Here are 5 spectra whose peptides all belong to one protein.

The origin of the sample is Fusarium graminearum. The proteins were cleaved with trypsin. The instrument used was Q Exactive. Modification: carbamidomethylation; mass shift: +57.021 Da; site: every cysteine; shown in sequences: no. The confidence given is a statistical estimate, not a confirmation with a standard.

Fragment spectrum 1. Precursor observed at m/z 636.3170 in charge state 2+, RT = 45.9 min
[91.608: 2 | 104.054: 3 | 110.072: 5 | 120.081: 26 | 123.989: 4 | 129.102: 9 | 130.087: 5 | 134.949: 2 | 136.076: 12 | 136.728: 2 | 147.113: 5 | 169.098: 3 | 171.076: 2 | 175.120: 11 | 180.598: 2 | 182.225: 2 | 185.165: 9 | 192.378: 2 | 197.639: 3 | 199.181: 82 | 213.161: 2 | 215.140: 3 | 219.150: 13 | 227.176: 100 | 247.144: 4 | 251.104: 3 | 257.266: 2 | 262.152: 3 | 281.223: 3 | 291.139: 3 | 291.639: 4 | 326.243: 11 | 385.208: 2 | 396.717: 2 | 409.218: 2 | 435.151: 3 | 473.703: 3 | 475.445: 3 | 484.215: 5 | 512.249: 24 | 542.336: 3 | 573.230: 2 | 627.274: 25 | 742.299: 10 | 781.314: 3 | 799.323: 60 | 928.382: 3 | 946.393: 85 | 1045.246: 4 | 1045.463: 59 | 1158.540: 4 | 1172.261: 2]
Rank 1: LLVFGDDYSSR - high
Marked peaks: Imm-F (120.081), Imm-Y (136.076), y1 (175.120), internal LV-CO (185.165), a2 (199.181), internal LV (213.161), internal VF-CO (219.150), b2 (227.176), internal VF (247.144), internal YS (251.104), y2 (262.152), b3 (326.243), internal FGDD (435.151), y8 2+ (473.703), y4 (512.249), y5 (627.274), y6 (742.299), y7-H2O (781.314), y7 (799.323), y8-H2O (928.382), y8 (946.393), y9 (1045.463), y10 (1158.540)

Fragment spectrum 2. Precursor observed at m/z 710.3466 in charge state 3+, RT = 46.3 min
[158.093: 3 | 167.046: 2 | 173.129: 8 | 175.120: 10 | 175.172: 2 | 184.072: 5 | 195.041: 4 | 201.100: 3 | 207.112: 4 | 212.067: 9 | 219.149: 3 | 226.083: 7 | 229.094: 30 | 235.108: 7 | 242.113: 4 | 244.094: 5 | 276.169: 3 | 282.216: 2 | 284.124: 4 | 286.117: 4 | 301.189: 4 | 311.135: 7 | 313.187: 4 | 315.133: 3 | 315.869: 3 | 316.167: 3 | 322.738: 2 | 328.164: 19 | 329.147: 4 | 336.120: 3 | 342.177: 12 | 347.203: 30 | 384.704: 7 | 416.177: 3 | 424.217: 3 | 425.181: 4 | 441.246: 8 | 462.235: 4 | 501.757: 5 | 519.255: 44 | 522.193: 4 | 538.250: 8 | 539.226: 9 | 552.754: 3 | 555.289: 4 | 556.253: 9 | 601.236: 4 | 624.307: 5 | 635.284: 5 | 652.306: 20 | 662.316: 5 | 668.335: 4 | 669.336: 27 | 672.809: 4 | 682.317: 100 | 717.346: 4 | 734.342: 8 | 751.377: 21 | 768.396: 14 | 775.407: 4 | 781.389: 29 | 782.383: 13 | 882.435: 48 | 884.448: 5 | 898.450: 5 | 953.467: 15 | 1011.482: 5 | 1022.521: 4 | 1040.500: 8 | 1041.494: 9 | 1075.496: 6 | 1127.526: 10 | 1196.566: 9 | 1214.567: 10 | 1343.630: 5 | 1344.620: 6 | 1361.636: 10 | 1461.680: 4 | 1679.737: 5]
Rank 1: NNVNNIVFSSSATVYGDATR - high
Marked peaks: y1-NH3 (158.093), y1 (175.120), a2 (201.100), internal FS-CO (207.112), b2-NH3 (212.067), b2 (229.094), internal FS (235.108), internal GDA (244.094), y2 (276.169), b3-NH3 (311.135), b3 (328.164), internal YGD (336.120), internal NNI (342.177), y3 (347.203), b4-NH3 (425.181), internal VNNI (441.246), y4 (462.235), y5 (519.255), b5-NH3 (539.226), b5 (556.253), b6-NH3 (652.306), b6 (669.336), y13-NH3 2+ (672.809), y6 (682.317), b7-NH3 (751.377), b7 (768.396), y7 (781.389), y8 (882.435), b8-NH3 (898.450), y9 (953.467), y10 (1040.500), y11 (1127.526), y12-H2O (1196.566), y12 (1214.567), y13-H2O (1343.630), y13-NH3 (1344.620), y13 (1361.636)

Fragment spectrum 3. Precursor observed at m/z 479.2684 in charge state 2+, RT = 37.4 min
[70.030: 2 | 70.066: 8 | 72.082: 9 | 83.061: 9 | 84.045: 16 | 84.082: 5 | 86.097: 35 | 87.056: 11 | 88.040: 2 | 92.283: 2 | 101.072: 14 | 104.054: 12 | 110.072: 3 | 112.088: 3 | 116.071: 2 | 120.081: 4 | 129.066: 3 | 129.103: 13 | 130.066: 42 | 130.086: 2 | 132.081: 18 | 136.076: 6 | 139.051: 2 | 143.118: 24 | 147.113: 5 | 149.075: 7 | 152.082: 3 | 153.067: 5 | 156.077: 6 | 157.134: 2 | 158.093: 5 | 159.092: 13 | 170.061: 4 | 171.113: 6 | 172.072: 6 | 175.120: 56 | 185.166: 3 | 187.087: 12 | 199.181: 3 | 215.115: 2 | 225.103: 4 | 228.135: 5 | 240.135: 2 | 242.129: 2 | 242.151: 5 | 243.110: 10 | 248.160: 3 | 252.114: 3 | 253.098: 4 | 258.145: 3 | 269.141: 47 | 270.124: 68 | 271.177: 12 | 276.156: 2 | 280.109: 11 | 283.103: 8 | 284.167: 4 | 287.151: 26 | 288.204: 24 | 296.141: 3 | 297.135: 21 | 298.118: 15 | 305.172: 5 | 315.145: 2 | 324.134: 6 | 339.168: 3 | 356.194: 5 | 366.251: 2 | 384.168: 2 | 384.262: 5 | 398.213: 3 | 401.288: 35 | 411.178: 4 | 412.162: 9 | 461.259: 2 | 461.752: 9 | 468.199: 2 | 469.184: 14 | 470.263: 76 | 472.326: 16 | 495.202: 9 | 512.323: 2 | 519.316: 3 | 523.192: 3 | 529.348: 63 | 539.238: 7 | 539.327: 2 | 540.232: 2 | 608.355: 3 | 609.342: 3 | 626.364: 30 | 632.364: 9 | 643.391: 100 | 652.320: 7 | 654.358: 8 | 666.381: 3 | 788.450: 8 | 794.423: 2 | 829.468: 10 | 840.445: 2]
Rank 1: QWNGALLR - high
Marked peaks: Imm-Q-NH3 (84.045), Imm-L/I (86.097), Imm-N (87.056), a1 (101.072), Imm-R-NH3 (112.088), internal GA (129.066), y1-NH3 (158.093), Imm-W (159.092), internal NG (172.072), y1 (175.120), internal GAL (242.151), internal NGA (243.110), y2-NH3 (271.177), a2 (287.151), y2 (288.204), b2-H2O (297.135), b2-NH3 (298.118), b2 (315.145), internal NGAL (356.194), y3-NH3 (384.262), y3 (401.288), b3-H2O (411.178), b3-NH3 (412.162), b4-H2O (468.199), b4-NH3 (469.184), precursor-H2O 2+ (470.263), y4 (472.326), y5-NH3 (512.323), y5 (529.348), b5-H2O (539.238), y6-NH3 (626.364), y6 (643.391), b6-H2O (652.320), y7 (829.468)

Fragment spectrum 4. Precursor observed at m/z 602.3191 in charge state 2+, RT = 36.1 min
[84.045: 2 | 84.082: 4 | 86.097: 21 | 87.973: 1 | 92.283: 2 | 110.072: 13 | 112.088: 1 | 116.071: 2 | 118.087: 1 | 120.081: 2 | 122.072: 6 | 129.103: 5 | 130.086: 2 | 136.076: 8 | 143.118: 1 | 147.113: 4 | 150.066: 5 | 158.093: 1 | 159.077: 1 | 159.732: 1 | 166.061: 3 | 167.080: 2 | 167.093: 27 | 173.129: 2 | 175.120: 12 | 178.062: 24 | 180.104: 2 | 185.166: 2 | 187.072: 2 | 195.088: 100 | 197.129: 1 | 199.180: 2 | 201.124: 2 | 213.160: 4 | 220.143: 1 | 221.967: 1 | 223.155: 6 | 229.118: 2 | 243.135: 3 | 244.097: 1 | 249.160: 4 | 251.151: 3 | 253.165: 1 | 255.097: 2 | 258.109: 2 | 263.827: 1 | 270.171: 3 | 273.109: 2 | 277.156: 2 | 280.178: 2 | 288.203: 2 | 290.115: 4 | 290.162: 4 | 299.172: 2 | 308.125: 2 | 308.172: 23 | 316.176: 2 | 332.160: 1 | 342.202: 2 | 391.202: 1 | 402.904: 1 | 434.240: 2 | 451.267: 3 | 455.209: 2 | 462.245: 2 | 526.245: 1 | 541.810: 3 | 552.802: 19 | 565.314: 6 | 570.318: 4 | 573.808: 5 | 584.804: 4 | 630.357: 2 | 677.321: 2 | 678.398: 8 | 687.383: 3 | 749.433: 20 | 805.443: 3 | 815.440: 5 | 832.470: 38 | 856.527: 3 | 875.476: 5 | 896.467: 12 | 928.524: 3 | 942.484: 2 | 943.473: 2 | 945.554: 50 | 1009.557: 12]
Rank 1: GHLM(ox)ALNYLR - high
Marked peaks: Imm-L/I (86.097), Imm-H (110.072), Imm-R-NH3 (112.088), Imm-Y (136.076), y1-NH3 (158.093), a2 (167.093), y1 (175.120), b2 (195.088), internal HL-CO (223.155), internal YL-CO (249.160), internal HL (251.151), internal YL (277.156), a3 (280.178), y2 (288.203), b3-H2O (290.162), internal ALN (299.172), b3 (308.172), internal LNY (391.202), y3-NH3 (434.240), y3 (451.267), b4 (455.209), b5-CH4SO (462.245), b5 (526.245), y9-CH4SO 2+ (541.810), y4 (565.314), precursor-CH4SO 2+ (570.318), y9 2+ (573.808), y5 (678.398), y6 (749.433), y7-CH4SO (832.470), y7 (896.467), y8-CH4SO (945.554), y8 (1009.557)

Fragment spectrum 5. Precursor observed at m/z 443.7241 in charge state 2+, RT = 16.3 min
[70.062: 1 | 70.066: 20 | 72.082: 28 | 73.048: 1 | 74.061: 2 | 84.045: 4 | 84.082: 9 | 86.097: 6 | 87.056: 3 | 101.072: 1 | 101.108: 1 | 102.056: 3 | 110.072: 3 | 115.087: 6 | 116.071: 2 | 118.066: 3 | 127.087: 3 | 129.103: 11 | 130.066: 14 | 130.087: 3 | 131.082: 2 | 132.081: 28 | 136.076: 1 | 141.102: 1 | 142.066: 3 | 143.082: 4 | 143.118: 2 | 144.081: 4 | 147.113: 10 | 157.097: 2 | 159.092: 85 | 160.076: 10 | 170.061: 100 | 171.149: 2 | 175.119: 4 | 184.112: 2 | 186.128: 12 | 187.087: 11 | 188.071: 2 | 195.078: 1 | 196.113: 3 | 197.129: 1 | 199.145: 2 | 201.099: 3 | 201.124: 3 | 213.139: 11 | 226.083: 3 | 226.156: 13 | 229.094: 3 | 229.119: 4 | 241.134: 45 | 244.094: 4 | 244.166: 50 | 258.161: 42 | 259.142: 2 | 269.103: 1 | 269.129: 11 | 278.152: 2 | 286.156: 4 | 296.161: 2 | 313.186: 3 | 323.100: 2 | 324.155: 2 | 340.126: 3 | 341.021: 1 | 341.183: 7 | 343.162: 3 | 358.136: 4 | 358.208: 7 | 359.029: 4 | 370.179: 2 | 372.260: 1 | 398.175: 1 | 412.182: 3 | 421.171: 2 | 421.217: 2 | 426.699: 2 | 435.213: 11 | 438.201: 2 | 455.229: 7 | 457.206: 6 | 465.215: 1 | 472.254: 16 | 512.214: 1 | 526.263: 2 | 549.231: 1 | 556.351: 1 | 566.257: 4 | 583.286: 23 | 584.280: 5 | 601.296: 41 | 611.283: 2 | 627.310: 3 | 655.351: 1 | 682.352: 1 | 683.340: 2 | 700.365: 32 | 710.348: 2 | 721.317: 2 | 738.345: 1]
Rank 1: WVENNPK - high
Marked peaks: Imm-P (70.066), Imm-V (72.082), Imm-E-H2O (84.045), Imm-K-NH3 (84.082), Imm-N (87.056), Imm-K (101.108), Imm-E (102.056), y1-H2O (129.103), y1-NH3 (130.087), y1 (147.113), Imm-W (159.092), internal NN-CO (201.099), internal VE-CO (201.124), internal EN-H2O (226.083), y2-H2O (226.156), internal NN (229.094), internal VE (229.119), internal EN (244.094), y2 (244.166), a2 (258.161), b2 (286.156), internal ENN-H2O (340.126), y3-NH3 (341.183), internal VEN (343.162), internal ENN (358.136), y3 (358.208), precursor-NH3 2+ (435.213), y4-NH3 (455.229), internal VENN (457.206), y4 (472.254), b4-NH3 (512.214), y5-H2O (583.286), y5 (601.296), y6-H2O (682.352), y6-NH3 (683.340), y6 (700.365)

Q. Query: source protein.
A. UDP-glucose 4-epimerase (FUG_LOCUS18752, A0A4E9EA64, Gibberella zeae).

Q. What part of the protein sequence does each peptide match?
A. NNVNNIVFSSSATVYGDATR (123-142), QWNGALLR (192-199), LLVFGDDYSSR (238-248), GHLMALNYLR (265-274), WVENNPK (352-358).

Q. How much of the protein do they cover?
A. 56 of the 377 residues, or 15%.